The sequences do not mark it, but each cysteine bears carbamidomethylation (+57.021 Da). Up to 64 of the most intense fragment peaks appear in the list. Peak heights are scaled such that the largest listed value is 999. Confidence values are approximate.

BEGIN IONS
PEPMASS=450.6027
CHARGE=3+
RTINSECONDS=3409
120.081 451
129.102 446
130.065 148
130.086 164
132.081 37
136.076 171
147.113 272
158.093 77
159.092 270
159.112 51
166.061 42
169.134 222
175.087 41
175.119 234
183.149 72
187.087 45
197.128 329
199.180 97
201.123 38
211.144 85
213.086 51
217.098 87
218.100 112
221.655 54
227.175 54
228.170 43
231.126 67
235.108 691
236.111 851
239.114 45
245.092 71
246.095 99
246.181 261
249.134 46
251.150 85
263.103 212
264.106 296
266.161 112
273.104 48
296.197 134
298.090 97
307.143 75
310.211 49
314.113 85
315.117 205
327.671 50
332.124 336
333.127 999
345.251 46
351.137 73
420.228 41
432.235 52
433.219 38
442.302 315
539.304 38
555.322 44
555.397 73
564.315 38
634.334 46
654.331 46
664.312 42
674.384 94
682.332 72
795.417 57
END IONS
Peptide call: KHTEWILPVVK (high, 99%)
PTMs: none; Matched intensity: 22%; Bonds covered: 7 of 10; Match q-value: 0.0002; Protein: tRNA N6-adenosine threonylcarbamoyltransferase (tsaD, Q73JV7); Location: 50-60; Taxon: Treponema denticola; Residues the ladder does not order: K1-H2, T3-W5
Matched peaks:
129.102 y1-H2O+
130.086 y1-NH3+
147.113 y1+
159.092 imm(W)
221.655 y4++
228.170 y2-H2O+
246.181 y2+
249.134 b2-NH3+
266.161 b2+
345.251 y3+
442.302 y4+
682.332 b5+
795.417 b6+

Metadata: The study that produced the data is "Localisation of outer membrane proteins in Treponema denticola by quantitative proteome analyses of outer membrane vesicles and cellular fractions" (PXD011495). The sample was obtained from Treponema denticola ATCC 35405. Sample details: strain: ATCC 35405. Proteolysis was carried out with trypsin. The peptides were measured on Q Exactive.